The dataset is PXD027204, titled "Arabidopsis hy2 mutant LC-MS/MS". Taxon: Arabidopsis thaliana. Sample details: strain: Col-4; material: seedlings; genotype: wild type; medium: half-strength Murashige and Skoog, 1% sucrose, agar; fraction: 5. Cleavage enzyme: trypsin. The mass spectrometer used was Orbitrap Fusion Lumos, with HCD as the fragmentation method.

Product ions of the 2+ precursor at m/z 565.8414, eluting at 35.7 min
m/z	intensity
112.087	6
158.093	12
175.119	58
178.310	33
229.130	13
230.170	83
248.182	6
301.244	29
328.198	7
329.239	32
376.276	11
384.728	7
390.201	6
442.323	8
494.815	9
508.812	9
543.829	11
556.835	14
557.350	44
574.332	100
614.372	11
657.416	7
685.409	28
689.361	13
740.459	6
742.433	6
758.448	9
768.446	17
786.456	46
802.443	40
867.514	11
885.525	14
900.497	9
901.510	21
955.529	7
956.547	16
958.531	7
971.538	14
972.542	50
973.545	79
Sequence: (tmt)-VLDGATVAR
Confidence: 99%
Runners-up: none
Molecular formula: C46[13C]4H88N13[15N]O15
Theoretical neutral mass: 1129.6658 Da
Bonds covered: 8 of 8
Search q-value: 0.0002
Neutral mass: 1129.668 Da
Order not shown by the fragments: none
Ion assignments: imm(R-NH3) at 112.087; y1-NH3 at 158.093; y1 at 175.119; y2-NH3 at 229.130; intact tag at 230.170; a1 at 301.244; y3-NH3 at 328.198; b1 at 329.239; b2 at 442.323; p-H2O²⁺ at 556.835; b3 at 557.350; y6 at 574.332; b4 at 614.372; a5 at 657.416; b5 at 685.409; y7 at 689.361; b6-H2O at 768.446; b6 at 786.456; y8 at 802.443; b7-H2O at 867.514; b7 at 885.525